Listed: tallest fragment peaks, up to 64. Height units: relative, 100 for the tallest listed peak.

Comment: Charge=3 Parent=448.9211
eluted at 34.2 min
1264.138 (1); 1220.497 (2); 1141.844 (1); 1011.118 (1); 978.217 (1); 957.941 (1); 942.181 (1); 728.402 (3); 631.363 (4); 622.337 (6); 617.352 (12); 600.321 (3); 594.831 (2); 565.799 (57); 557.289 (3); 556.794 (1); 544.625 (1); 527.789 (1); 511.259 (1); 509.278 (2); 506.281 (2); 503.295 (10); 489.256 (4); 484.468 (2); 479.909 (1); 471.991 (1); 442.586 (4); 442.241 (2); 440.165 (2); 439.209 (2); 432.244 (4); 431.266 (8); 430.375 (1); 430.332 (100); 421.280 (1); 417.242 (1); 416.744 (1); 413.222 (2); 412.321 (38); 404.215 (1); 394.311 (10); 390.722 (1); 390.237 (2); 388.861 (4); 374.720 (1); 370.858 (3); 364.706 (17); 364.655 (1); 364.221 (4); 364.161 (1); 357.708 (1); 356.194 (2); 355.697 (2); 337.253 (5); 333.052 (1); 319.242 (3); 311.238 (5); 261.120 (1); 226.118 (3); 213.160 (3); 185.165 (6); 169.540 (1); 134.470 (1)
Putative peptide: RGAFGKPQGTVAR - 0.99
Explained intensity: 18%; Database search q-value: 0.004
Fragment annotation:
y7++	364.71
b6	617.35
y5	503.30
y6	631.36
b5	489.26
b4	432.24
y7	728.40
b6-NH3	600.32
y7-NH3++	356.19
y12++	594.83
b8-NH3++	413.22
y7-H2O++	355.70
b7++	357.71

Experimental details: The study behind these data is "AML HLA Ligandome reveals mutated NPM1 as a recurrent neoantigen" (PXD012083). The sample derives from Homo sapiens. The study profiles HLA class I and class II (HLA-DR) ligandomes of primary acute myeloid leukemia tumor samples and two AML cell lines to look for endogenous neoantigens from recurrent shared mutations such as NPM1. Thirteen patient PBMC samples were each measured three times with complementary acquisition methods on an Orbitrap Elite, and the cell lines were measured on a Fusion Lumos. Conditions of this sample: material: peripheral blood mononuclear cells; clinical group: acute myeloid leukemia; extract: HLA-bound peptides (immunoprecipitation). Protease digestion: not performed. The fragmentation method was CID.